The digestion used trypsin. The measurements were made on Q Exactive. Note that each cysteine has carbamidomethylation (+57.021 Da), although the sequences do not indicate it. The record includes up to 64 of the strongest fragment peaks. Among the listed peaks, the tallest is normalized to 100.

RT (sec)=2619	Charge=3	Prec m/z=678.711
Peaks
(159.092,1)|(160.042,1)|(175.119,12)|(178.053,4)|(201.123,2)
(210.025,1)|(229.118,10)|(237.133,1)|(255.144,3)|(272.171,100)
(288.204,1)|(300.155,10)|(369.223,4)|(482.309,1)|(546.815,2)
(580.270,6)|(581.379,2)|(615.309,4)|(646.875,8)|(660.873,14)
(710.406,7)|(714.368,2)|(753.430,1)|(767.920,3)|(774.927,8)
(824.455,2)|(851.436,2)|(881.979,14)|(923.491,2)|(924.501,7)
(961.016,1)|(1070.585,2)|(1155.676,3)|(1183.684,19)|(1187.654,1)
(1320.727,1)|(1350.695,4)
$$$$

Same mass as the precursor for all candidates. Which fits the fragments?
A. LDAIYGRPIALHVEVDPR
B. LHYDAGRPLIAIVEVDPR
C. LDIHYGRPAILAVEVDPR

Candidate A. Matching b and y ions: 14 for A, 12 for B and 12 for C.

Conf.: 99%
Identified fragments: 272.171 [y2+], 1183.684 [b11+], 881.979 [b16++], 660.873 [b12++], 175.119 [y1+], 300.155 [b3+], 229.118 [b2+], 774.927 [b14++], 710.406 [b13++], 615.309 [y5+], 255.144 [y2-NH3+], 201.123 [a2+], 824.455 [b15++], 851.436 [y7+], 237.133 [int HV], 961.016 [y17++], 1320.727 [b12+]